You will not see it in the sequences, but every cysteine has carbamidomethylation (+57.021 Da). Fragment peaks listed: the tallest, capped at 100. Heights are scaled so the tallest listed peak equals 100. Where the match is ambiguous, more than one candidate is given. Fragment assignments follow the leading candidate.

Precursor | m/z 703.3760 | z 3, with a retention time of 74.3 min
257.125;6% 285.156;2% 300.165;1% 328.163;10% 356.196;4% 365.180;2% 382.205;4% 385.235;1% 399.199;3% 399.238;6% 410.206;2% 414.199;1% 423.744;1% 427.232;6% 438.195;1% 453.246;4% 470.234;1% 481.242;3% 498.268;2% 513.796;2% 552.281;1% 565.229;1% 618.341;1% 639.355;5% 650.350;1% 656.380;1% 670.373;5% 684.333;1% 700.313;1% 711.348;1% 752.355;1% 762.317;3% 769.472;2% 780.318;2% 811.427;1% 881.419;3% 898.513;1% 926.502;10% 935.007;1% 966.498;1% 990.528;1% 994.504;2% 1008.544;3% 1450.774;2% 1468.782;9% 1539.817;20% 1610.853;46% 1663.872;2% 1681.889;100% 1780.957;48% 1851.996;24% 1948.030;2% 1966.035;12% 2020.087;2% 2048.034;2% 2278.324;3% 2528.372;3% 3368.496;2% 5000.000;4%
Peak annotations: 1681.889 [y15], 1780.957 [y16], 1610.853 [y14], 1851.996 [y17], 1539.817 [y13], 1966.035 [y18], 926.502 [y17++], 328.163 [b4], 1468.782 [y12], 399.238 [a5], 257.125 [b3], 427.232 [b5], 670.373 [y11++], 639.355 [y5-NH3], 356.196 [int(ANAV)], 481.242 [b6-NH3], 410.206 [b5-NH3], 1663.872 [y15-H2O], 285.156 [int(NAV)], 1948.030 [y18-H2O], 498.268 [b6], 1450.774 [y12-H2O], 769.472 [y6], 552.281 [b7-NH3], 898.513 [y7], 752.355 [b9-NH3], 656.380 [y5], 385.235 [y6++], 300.165 [a4]
Possible identities:
1) AANAVAAAEAELQELPLRDR (0.99)
Modified residues: none | Error: +1.9 ppm | Intensity explained: 85% | Cleavages seen: 11 of 19 | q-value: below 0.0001

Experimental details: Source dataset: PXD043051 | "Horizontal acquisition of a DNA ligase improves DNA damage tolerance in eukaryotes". The sample under study is from Adineta vaga. The sample: material: whole animal soluble protein extract. The proteins were cleaved with trypsin. Instrument used: timsTOF Pro.